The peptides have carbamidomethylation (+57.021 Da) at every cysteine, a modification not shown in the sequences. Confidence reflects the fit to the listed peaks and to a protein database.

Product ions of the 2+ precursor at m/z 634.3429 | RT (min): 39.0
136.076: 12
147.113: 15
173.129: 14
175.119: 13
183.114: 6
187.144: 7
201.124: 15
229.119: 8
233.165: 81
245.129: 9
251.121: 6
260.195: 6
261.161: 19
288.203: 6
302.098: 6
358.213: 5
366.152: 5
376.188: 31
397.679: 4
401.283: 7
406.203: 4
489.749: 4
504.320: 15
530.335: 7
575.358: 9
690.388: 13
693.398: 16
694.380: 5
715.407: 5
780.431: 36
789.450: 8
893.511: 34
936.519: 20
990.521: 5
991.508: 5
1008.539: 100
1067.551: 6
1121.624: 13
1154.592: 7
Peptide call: ISMFVDAPFIK (confident, 99%)
Monoisotopic mass: 1266.6682 Da
Matched intensity: 24%
Bond coverage: 9 of 10
Residues whose order the peaks leave open: P8-F9
Ions assigned: y1 = 147.113; y2 = 260.195; y4 = 504.320; y5 = 575.358; y6 = 690.388; y7 = 789.450; y8 = 936.519; y9 = 1067.551; y10 = 1154.592; b2 = 201.124; b2-H2O = 183.114; a2 = 173.129; internal-PFI = 358.213

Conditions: Experimental condition: organism: Plasmodium falciparum; strain: NF54; extract: streptavidin pull-down of biotinylated proteins; method: nanoLC-MS/MS Orbitrap Exploris 480 DDA positive mode. The protein sample was treated with trypsin for digestion. The technique used to fragment the peptides was HCD.